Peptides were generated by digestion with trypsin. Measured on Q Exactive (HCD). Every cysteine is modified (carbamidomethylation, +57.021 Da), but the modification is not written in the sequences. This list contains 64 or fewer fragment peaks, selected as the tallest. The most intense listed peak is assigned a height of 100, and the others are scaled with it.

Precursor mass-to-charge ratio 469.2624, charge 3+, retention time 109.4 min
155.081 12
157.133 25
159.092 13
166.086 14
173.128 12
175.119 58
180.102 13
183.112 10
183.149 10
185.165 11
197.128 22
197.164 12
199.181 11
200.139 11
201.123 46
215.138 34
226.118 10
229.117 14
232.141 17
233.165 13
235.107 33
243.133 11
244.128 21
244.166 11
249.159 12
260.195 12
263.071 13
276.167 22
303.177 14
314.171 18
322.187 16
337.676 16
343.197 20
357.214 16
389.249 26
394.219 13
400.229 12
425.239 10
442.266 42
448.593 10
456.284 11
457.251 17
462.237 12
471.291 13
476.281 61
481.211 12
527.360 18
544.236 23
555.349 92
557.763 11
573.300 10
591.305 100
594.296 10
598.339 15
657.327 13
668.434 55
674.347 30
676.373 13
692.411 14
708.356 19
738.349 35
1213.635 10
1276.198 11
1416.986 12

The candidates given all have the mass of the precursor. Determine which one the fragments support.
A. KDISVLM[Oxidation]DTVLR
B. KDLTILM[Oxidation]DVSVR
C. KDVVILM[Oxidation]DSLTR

Option C: KDVVILM[Oxidation]DSLTR.

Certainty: 99%
Peak assignments:
- y5, 591.305
- b5, 555.349
- y4, 476.281
- y1, 175.119
- b6, 668.434
- internal SL, 201.123
- b4, 442.266
- y6, 738.349
- internal LT, 215.138
- y6-CH4SO, 674.347
- y3, 389.249
- internal LT-H2O, 197.128
- y2, 276.167
- b2, 244.128
- b3, 343.197
- internal DVV, 314.171
- internal M[Oxidation]D, 263.071
- internal SL-CO, 173.128
- y5-H2O, 573.300
- b11-H2O, 1213.635
- internal SL-H2O, 183.112
- b4-NH3, 425.239
- b2-H2O, 226.118